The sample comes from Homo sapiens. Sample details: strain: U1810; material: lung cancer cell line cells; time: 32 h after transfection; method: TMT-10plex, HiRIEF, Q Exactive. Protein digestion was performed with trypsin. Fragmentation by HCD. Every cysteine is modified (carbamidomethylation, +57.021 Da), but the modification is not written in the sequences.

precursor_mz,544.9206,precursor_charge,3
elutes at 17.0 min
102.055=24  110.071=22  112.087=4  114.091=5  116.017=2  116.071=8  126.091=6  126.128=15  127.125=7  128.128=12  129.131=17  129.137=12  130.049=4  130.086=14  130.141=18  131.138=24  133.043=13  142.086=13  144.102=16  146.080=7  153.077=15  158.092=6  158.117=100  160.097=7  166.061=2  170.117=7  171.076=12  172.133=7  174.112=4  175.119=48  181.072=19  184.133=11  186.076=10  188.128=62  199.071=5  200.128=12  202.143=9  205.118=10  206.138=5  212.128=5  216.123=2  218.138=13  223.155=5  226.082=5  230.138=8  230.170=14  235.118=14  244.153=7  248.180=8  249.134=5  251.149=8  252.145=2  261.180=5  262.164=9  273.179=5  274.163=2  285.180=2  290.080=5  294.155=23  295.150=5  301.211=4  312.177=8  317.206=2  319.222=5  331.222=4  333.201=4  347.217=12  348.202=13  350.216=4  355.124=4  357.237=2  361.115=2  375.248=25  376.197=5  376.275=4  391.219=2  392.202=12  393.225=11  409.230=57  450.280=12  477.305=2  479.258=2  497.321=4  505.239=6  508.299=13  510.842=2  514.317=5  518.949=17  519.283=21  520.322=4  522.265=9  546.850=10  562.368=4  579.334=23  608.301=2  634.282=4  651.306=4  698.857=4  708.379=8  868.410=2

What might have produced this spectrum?
  (+43.01)-HLVEENCEAVPHR	99%

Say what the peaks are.
mz,ion
409.230,y3
175.119,y1
102.055,immonium E
294.155,b2
579.334,y5
110.071,immonium H
181.072,b1
153.077,a1
508.299,y4
133.043,immonium C(cam)
392.202,y3-NH3
393.225,b3
205.118,y3++
522.265,b4
312.177,y2
708.379,y6
158.092,y1-NH3
295.150,y2-NH3
651.306,b5
112.087,immonium R-NH3
868.410,y7
391.219,y3-H2O
361.115,int. CEA

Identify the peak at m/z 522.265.
The peak at m/z 522.265 comes from b4, that is, the first 4 residues (HLVE), charge 1+.

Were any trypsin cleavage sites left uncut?
No site was missed.

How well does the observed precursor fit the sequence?
With a calculated m/z of 544.9231, the error comes to -4.6 ppm.